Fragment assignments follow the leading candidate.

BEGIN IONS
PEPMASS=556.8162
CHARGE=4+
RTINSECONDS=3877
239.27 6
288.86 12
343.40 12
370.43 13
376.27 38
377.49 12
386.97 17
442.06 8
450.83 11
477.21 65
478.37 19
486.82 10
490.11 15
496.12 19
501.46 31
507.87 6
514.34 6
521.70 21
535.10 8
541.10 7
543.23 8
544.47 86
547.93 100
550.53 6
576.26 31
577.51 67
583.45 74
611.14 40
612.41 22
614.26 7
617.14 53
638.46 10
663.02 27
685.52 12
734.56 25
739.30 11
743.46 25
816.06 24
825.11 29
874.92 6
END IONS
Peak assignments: [(376.27, "y1"), (477.21, "y2"), (239.27, "y2 2+"), (576.26, "y3"), (288.86, "y3 2+"), (739.30, "y4"), (370.43, "y4 2+"), (612.41, "y8 2+"), (663.02, "y9 2+"), (614.26, "b4"), (685.52, "b5"), (343.40, "b5 2+"), (450.83, "b7 2+"), (501.46, "b8 2+"), (638.46, "b10 2+"), (743.46, "b12 2+"), (825.11, "b13 2+"), (874.92, "b14 2+"), (734.56, "b12-H2O 2+"), (816.06, "b13-H2O 2+"), (478.37, "y2 13C")]
Best candidate: (tmt)-AITVASQTNC(cam)PLYVTK(tmt)
Posterior probability: 99%
Mods: a TMT 6/10/11-plex tag on the N-terminus, carbamidomethylation on C10 and a TMT 6/10/11-plex tag on K16; Calculated monoisotopic mass: 2223.2339 Da; Mass error: +0.8 ppm; Intensity explained: 44%; Protein match: Dihydropyrimidinase-related protein 3 (Dpysl3, Q62188); Position in protein: 239-254; Measured neutral mass: 2223.236 Da

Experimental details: Sample: Mus musculus. Enzyme: trypsin. Fragmentation used: CID. Expect fragment mass errors of up to 0.5 m/z.